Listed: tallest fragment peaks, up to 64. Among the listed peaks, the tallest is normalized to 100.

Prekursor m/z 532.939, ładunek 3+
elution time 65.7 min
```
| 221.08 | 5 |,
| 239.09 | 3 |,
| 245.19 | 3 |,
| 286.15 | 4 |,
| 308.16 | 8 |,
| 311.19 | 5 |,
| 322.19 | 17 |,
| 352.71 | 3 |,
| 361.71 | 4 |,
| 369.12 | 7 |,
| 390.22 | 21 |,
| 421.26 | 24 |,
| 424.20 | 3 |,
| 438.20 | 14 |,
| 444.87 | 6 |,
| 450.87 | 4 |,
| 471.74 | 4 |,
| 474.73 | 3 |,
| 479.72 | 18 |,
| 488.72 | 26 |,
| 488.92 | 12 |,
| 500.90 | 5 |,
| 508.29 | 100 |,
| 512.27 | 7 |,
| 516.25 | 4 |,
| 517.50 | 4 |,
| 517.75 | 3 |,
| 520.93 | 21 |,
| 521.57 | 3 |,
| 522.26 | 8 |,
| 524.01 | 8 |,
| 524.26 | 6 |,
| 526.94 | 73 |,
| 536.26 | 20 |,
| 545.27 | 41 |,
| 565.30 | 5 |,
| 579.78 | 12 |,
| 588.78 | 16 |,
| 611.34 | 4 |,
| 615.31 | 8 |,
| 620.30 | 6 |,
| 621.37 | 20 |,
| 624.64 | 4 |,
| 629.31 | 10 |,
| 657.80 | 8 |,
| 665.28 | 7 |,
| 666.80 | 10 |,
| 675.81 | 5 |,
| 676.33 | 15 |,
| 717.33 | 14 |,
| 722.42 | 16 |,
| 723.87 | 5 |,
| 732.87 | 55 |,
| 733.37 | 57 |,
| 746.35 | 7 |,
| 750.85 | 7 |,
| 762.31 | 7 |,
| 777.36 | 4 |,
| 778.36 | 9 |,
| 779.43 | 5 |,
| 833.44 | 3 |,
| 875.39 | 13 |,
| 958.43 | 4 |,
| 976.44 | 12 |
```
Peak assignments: 308.16 b5²⁺, 311.19 y5²⁺, 322.19 y2, 352.71 y6-H2O²⁺, 361.71 y6²⁺, 421.26 y3, 438.20 b7²⁺, 479.72 b8-H2O²⁺, 488.72 b8²⁺, 508.29 y4, 526.94 p-H2O³⁺, 536.26 b9-H2O²⁺, 545.27 b9²⁺, 579.78 b10-H2O²⁺, 588.78 b10²⁺, 615.31 b5, 621.37 y5, 629.31 b11-H2O²⁺, 722.42 y6, 746.35 b6, 833.44 y7-H2O, 875.39 b7, 958.43 b8-H2O, 976.44 b8
Possible identities:
- ISREEMETLSVFR: 99%
Mods: none; Chemical formula: C68H113N19O23S; Explained intensity: 56%; Bonds covered: 7 of 12; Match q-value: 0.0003; Protein's organism: Mus musculus; Measured neutral mass: 1595.795 Da

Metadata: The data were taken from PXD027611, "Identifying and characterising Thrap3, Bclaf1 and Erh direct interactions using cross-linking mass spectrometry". Taxon: Mus musculus. The sample: strain: mouse embryonic stem cells; material: nuclear extract; treatment: DSSO cross-linking; extract: anti-ARID1A immunoprecipitation, high-pH reversed-phase fractionated. Proteins were cut into peptides with trypsin. Run on Orbitrap Fusion Lumos, fragmented with CID.